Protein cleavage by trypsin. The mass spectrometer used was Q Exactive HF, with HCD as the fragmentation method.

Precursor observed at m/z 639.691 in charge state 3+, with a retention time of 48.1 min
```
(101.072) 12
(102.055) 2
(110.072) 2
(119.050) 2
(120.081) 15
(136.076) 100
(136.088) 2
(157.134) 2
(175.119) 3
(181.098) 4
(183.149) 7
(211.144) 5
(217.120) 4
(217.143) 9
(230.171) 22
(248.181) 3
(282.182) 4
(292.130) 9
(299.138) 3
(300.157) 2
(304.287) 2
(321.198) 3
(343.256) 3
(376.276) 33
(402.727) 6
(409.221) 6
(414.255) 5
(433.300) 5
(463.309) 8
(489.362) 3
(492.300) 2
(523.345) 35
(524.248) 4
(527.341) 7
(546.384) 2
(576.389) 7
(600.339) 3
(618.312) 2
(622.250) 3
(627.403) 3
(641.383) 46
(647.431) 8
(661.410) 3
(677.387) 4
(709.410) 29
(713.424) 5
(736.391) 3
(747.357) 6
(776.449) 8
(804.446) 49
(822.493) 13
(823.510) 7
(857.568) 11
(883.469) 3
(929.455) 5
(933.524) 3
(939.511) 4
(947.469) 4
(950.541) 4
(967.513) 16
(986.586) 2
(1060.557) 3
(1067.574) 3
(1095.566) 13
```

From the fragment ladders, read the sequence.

Neutral precursor mass: 1916.051 Da, from m/z 639.691 at charge 3+.

The y series goes from the C-terminus, and its starting value is water plus a proton (19.018):
y1 376.276: +357.258 = K(+229.16)
y2 523.345: +147.069 = F
y(n) 709.410: +186.065 = a gap that could be W, or A + D, or E + G
y(n) 822.493: +113.083 = L/I
Gap from the last y ion to MH+: 1094.57 = a stretch of undetermined residues

b ions, from the N-terminus, starting at a proton (1.007):
b2 414.255: +413.248 = a gap that could be P + S, after taking off the terminal +229.16
b3 527.341: +113.086 = L/I
b4 641.383: +114.042 = N
b5 804.446: +163.063 = Y
b6 967.513: +163.067 = Y
b7 1095.566: +128.053 = Q

Result: [gap 413.248]LNYYQL[gap 186.065]FK(+229.16), incomplete where a mass is shown. L stands for leucine or isoleucine, which have the same mass.

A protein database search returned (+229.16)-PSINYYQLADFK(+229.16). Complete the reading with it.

(+229.16)-PS accounts for the 413.248 gap (calc. 413.248).
AD accounts for the 186.065 gap (calc. 186.064).
Its calculated mass is 1916.045 Da, and the precursor gives 1916.051.

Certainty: 99%
Ions assigned:
376.28  y(1) +K(+229.16)
523.35  y(2) +F
709.41  y(4) +AD
822.49  y(5) +L
414.26  b(2) +(+229.16)-PS
527.34  b(3) +I
641.38  b(4) +N
804.45  b(5) +Y
967.51  b(6) +Y
1095.57  b(7) +Q
933.52  y(6)-NH3
776.45  a(5)
939.51  a(6)
1067.57  a(7)
292.13  internal YQ
300.16  internal LAD
101.07  imm Q
120.08  imm F
136.08  imm Y
230.17  whole tag